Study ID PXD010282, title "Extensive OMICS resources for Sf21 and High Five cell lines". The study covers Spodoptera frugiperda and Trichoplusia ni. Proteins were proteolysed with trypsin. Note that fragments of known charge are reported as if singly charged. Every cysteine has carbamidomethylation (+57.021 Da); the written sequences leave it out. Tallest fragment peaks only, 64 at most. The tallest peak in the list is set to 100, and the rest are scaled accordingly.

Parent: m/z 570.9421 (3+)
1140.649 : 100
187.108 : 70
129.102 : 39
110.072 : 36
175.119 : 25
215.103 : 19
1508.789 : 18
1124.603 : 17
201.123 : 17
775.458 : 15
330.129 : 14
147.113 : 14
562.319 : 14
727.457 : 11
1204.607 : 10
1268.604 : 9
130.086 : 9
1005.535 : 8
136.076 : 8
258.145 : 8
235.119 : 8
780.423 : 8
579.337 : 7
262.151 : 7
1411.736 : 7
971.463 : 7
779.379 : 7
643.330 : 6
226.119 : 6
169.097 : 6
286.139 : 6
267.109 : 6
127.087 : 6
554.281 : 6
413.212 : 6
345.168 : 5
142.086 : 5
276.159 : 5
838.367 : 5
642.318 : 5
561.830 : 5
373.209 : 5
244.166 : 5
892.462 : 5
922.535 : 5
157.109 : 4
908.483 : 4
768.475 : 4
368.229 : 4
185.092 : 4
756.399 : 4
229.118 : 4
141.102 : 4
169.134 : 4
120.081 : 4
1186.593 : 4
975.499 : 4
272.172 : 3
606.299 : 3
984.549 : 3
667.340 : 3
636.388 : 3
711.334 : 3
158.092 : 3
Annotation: y1 at 147.113 | y2 at 276.159 | y3 at 413.212 | y5 at 642.318 | y6 at 779.379 | y7 at 892.462 | y10^2 at 606.299 | y11 at 1268.604 | b2 at 215.103 | b3 at 330.129 | y1-H2O at 129.102 | y1-NH3 at 130.086 | y2-H2O at 258.145 | y8-CH4SO at 975.499 | y11-CH4SO at 1204.607 | a2 at 187.108 | int. DIG at 286.139 | imm H at 110.072
Candidate: DVDIGATM[Oxidation]LHTQHEK (99%)
Modified residues: oxidation on M8 | Elemental formula: C71H115N21O26S | Theoretical neutral mass: 1709.8043 Da | Precursor mass error: +0.1 ppm | Intensity explained: 39% | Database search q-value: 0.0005 | Taxon: Spodoptera frugiperda | Precursor neutral mass: 1709.804 Da